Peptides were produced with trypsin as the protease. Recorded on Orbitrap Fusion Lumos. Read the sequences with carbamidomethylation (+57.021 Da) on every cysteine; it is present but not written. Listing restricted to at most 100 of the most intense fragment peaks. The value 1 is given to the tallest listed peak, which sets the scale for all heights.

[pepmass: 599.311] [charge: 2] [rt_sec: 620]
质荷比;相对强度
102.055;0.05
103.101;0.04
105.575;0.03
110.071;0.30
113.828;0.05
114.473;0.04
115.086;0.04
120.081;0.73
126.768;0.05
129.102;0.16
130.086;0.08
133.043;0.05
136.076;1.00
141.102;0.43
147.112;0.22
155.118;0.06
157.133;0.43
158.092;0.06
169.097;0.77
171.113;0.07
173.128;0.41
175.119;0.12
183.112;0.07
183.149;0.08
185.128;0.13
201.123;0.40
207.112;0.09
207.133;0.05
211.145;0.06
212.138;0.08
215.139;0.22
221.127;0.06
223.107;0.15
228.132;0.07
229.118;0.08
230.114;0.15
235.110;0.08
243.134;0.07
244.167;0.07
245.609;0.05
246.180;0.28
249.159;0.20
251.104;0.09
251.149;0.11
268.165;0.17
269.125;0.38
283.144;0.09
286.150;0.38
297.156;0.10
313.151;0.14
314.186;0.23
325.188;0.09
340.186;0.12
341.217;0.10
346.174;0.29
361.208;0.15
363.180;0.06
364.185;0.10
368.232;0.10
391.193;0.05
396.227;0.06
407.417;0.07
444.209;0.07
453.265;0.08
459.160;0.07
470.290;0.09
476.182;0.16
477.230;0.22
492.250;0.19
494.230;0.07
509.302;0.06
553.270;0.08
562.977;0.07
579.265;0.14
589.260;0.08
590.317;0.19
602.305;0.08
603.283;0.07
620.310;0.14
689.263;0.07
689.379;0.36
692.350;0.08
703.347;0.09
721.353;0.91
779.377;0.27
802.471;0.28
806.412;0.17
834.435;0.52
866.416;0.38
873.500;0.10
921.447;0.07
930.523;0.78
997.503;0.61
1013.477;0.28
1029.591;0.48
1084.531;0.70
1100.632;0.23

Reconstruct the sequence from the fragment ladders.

Precursor neutral mass is 1196.607 Da (m/z 599.311, charge state 2+).

y series, read from the C-terminus, beginning at water plus a proton (19.018):
y1 147.112: +128.094 = K
y2 246.180: +99.068 = V
y3 361.208: +115.028 = D
y4 492.250: +131.042 = M
y5 620.310: +128.060 = Q
y6 721.353: +101.043 = T
y7 834.435: +113.082 = L/I
y8 997.503: +163.068 = Y
y9 1084.531: +87.028 = S
Gap between the last y ion and the whole peptide (MH+): 113.08 = L/I

b fragments, read from the N-terminus, starting with one proton (1.007):
b2 201.123: +200.116 = a mass that would fit L/I + S, or T + V
b3 364.185: +163.062 = Y

The peptide assignment is ISYLTQMDVK, for which the calculated mass is 1196.611 Da. The mass differences alone cannot distinguish L from I.

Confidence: 99%
Annotation: {"y1-H2O": 129.102, "y1-NH3": 130.086, "imm Y": 136.076, "y1": 147.112, "a2": 173.128, "b2-H2O": 183.112, "b2": 201.123, "y2": 246.180, "b3-H2O": 346.174, "y3": 361.208, "b3": 364.185, "int(TQMD)": 476.182, "y4": 492.250, "y5-H2O": 602.305, "y5-NH3": 603.283, "y5": 620.310, "y6-H2O": 703.347, "y6": 721.353, "y7": 834.435, "y8": 997.503, "y9": 1084.531}